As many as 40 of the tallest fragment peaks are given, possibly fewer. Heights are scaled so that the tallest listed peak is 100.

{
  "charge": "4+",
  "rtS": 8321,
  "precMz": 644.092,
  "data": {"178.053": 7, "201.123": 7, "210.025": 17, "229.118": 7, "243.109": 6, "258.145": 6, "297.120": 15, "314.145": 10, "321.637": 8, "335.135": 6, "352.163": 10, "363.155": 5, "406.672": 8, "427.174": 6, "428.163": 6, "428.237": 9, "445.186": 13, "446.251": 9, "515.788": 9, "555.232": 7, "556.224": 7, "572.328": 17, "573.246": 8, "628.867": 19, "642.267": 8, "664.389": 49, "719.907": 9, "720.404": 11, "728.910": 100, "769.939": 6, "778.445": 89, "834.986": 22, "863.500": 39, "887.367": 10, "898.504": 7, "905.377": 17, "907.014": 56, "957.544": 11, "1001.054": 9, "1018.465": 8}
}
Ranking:
* QNAMQSTSGLVEAIILEVKDRDR, 99%
Modifications: none
Elemental formula: C107H185N33O38S
Matched intensity: 90%
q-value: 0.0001
Observed mass: 2572.339 Da
Order taken from the database: Q1-N2, L16-D20, R21-R23
Identified fragments:
446.251	y3
515.788	y8^2+
572.328	y9^2+
628.867	y10^2+
664.389	y11^2+
728.910	y12^2+
778.445	y13^2+
834.986	y14^2+
863.500	y15^2+
907.014	y16^2+
957.544	y17^2+
1001.054	y18^2+
243.109	b2
314.145	b3
445.186	b4
573.246	b5
905.377	b9
1018.465	b10
428.237	y3-H2O
719.907	y12-H2O^2+
720.404	y12-NH3^2+
898.504	y16-NH3^2+
297.120	b3-NH3
427.174	b4-H2O
428.163	b4-NH3
555.232	b5-H2O
556.224	b5-NH3
642.267	b6-H2O
887.367	b9-H2O
201.123	internal-VE-CO
229.118	internal-VE
258.145	internal-SGL

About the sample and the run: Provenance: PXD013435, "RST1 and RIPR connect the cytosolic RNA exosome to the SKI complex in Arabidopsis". Taxon: Arabidopsis thaliana. Experimental condition: strain: Col-0; material: flower buds. Digest: trypsin. The instrument used was Q Exactive.